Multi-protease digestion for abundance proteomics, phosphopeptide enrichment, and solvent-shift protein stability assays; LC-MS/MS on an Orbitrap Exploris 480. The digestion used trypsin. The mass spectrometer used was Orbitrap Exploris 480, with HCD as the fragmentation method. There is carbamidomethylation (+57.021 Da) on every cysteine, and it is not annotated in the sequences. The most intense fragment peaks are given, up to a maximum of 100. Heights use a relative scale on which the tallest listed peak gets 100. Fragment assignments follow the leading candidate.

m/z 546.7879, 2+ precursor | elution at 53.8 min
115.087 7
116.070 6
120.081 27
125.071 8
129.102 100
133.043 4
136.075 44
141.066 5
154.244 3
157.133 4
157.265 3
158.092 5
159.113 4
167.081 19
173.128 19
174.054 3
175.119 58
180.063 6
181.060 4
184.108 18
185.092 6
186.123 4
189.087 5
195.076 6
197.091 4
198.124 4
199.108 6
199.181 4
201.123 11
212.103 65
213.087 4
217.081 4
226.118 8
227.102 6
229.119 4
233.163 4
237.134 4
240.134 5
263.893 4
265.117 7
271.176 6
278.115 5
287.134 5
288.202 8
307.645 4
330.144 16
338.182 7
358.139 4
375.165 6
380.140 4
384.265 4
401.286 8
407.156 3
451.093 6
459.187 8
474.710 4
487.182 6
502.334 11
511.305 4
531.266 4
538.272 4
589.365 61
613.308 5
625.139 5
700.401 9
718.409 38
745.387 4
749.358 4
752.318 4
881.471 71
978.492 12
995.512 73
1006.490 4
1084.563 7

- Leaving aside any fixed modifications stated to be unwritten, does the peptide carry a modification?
  No, nothing to report.

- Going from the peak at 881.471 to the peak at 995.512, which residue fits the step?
  They sit 114.041 apart, and that matches asparagine (N) (residue mass 114.043).

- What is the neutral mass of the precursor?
  The m/z less the proton mass (1.00728), all multiplied by 2, is 1091.561 Da.

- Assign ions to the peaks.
  y1: 175.119
y2: 288.202
y3: 401.286
y4: 502.334
y5: 589.365
y6: 718.409
y7: 881.471
y8: 995.512
b2: 212.103
b3: 375.165
y1-NH3: 158.092
y2-NH3: 271.176
y6-H2O: 700.401
y8-NH3: 978.492
b2-NH3: 195.076
b3-NH3: 358.139
b4-NH3: 487.182
a2: 184.108
precursor-NH3++: 538.272
internal ST: 189.087
internal ES: 217.081
internal NY: 278.115
internal NYE: 407.156
imm. Y: 136.075

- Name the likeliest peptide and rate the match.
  {"PNYESTLIR": "99%"}

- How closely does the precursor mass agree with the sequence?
  The error is +0.1 ppm, given a calculated m/z of 546.7878.

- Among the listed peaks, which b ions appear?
  b2 and b3.

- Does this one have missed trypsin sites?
  No missed sites.